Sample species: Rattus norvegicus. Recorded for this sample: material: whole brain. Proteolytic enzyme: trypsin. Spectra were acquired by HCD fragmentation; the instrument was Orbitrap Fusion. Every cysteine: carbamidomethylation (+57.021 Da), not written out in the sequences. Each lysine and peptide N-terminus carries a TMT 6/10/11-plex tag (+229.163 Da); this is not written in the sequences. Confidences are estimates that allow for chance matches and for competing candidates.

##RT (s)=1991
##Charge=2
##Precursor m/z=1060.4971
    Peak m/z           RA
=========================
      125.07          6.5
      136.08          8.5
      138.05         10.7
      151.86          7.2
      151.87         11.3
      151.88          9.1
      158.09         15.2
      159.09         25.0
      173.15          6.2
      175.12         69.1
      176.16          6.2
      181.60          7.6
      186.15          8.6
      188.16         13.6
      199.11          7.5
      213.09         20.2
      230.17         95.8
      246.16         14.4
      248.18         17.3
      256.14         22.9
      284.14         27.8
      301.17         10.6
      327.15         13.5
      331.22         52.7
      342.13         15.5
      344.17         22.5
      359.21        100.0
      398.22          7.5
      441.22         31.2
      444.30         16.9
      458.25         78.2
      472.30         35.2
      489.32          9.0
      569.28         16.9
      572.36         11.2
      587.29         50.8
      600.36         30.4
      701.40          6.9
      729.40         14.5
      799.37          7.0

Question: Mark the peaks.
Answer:
175.12  y1
458.25  y3
587.29  y4
799.37  y6
359.21  b1
472.30  b2
600.36  b3
729.40  b4
158.09  y1-NH3
344.17  y2-NH3
441.22  y3-NH3
569.28  y4-H2O
331.22  a1
444.30  a2
572.36  a3
701.40  a4
213.09  int. PD
256.14  int. PW-CO
284.14  int. PW
342.13  int. PDE
136.08  immonium Y
159.09  immonium W
230.17  whole tag

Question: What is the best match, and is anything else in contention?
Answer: ELQENNSNYPDEPWR (confidence 99%)